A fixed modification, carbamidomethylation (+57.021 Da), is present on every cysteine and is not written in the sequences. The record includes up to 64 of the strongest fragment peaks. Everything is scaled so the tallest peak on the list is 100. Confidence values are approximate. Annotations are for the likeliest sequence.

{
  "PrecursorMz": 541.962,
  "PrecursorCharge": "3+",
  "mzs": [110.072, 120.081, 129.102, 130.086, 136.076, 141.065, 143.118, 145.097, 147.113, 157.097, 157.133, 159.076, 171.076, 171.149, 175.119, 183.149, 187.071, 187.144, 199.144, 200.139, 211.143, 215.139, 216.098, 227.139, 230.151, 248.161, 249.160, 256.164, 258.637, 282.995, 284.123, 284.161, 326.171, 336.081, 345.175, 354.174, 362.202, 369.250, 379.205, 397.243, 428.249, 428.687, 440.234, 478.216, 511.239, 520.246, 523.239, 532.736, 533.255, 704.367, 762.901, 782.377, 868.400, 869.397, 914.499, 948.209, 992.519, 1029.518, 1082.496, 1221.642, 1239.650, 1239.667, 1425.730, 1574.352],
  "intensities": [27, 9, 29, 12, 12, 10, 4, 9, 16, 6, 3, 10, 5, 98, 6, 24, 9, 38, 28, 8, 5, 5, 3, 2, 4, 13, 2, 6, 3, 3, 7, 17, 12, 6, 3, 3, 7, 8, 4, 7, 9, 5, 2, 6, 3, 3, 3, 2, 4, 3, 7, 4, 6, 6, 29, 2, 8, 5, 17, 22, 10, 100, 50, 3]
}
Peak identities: 147.113 y1, 248.161 y2, 362.202 y3, 914.499 y8, 1029.518 y9, 1239.667 y11, 1425.730 y13, 762.901 y14 2+, 199.144 b2, 256.164 b3, 129.102 y1-H2O, 130.086 y1-NH3, 230.151 y2-H2O, 345.175 y3-NH3, 1221.642 y11-H2O, 704.367 y13-H2O 2+, 171.149 a2, 157.097 int VG, 159.076 int GE-CO, 183.149 int PI-CO, 187.071 int GE, 211.143 int PI, 216.098 int NT, 284.123 int GEP, 326.171 int PID
Peptide call: VVGEPIDERGPINTK
ID confidence: firm, 99%
PTMs: none
Chemical formula: C70H118N20O24
Explained intensity: 64%
Protein match: ATP synthase subunit beta (DASC09_041120, A0AAV5QQN3)
Location: 123-137
Specificity: one end was not made by the enzyme
Residues whose order the peaks leave open: P5-I6, E8-I12

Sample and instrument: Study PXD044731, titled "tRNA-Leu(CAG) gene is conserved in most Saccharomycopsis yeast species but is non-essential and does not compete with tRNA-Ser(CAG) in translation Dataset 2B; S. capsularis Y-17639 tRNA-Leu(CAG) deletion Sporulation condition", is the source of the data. Organism of origin: Saccharomycopsis capsularis. Conditions of this sample: strain: NRRL Y-17639; genotype: tRNA-Leu(CAG) deletion; material: cells; treatment: sporulation condition; medium: YM agar; time: 24 days at 25 °C. Cleavage enzyme: trypsin. Instrument | Q Exactive. The peak lists were processed by MaxQuant, which moves fragments of known charge to their 1+ m/z.